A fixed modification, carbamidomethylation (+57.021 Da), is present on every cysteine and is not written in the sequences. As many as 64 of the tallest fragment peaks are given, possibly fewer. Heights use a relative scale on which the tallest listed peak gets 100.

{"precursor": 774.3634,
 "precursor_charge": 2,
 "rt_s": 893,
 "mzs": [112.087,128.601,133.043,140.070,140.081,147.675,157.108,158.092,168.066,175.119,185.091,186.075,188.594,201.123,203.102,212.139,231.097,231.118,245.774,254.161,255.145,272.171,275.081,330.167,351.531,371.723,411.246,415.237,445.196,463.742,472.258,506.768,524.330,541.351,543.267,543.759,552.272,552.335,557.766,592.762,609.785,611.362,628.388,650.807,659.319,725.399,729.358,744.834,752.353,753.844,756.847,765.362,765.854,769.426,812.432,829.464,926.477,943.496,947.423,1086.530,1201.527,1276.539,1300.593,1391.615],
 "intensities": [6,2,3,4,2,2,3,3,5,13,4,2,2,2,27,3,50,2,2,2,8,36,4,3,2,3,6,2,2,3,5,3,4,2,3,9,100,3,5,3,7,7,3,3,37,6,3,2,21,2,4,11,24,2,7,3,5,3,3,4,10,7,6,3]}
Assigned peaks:
mz,ion
552.272,y9^2+
231.097,b2
659.319,y11^2+
272.171,y2
203.102,a2
765.854,parent-NH3^2+
175.119,y1
765.362,parent-H2O^2+
1201.527,y10-NH3
543.759,y9-NH3^2+
255.145,y2-NH3
609.785,y10^2+
611.362,y5-NH3
812.432,y7-NH3
1300.593,y11-NH3
725.399,y6-NH3
411.246,y3-NH3
112.087,imm R-NH3
472.258,y8^2+
926.477,y8-NH3
275.081,internal CN
524.330,y4-NH3
628.388,y5
829.464,y7
371.723,y6^2+
463.742,y8-NH3^2+
157.108,y1-H2O
543.267,y9-H2O^2+
943.496,y8
330.167,b3
650.807,y11-NH3^2+
133.043,imm C(cam)
158.092,y1-NH3
445.196,b4
254.161,y2-H2O
415.237,y7^2+
201.123,internal SL
541.351,y4
Sequence: TEVDCNSNSLRPR
Posterior probability: 0.99
Mods: only the fixed ones | Elemental formula: C60H102N22O24S | Mass error: -2.3 ppm | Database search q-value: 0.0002

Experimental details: Biological source: Salmo salar. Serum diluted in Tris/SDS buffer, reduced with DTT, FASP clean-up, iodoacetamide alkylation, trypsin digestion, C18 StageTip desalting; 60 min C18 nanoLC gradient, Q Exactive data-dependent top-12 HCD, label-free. Sample conditions: material: blood serum. The protein sample was treated with trypsin for digestion. Instrument = Q Exactive; fragmentation = HCD.